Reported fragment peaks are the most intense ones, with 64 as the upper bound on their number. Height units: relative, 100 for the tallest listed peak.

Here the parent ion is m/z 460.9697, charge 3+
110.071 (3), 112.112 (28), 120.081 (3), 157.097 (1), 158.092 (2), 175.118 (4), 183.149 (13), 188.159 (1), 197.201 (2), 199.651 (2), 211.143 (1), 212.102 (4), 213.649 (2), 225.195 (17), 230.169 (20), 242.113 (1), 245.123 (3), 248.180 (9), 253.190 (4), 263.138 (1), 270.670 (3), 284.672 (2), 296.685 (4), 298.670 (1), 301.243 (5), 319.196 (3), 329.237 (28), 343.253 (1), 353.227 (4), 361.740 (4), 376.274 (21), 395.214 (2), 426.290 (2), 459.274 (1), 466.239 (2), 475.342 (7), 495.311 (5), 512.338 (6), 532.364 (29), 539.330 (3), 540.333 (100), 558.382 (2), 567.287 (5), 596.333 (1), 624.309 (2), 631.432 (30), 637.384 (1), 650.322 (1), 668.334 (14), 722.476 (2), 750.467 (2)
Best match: [TMT6plex]-VPNPIVGVK[TMT6plex] - 0.99
Chemical formula: C59[13C]8H115N13[15N]2O15
Monoisotopic mass: 1379.8906 Da
Precursor error: -2.4 ppm
Matched intensity: 66%
Backbone bonds with an ion: 8 of 8
Precursor neutral mass: 1379.887 Da
Order taken from the database: none
Assigned peaks: int(VG) = 157.097, int(PI-CO) = 183.149, int(PI) = 211.143, int(PN) = 212.102, intact tag = 230.169, a1 = 301.243, b1 = 329.237, y1 = 376.274, b2 = 426.290, y2 = 475.342, a3 = 512.338, y3 = 532.364, b3 = 540.333, y4 = 631.432, b4 = 637.384, a5 = 722.476, b5 = 750.467

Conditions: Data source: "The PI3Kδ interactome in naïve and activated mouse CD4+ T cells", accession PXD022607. Organism: Mus musculus. Conditions of this sample: material: CD4+ T cell blasts; extract: streptavidin affinity purification; mixed: p110δ-AviTag vs control pull-down, unstimulated vs TCR-stimulated. For digestion, trypsin was used. Fragment spectra were generated by HCD and measured on Q Exactive Plus.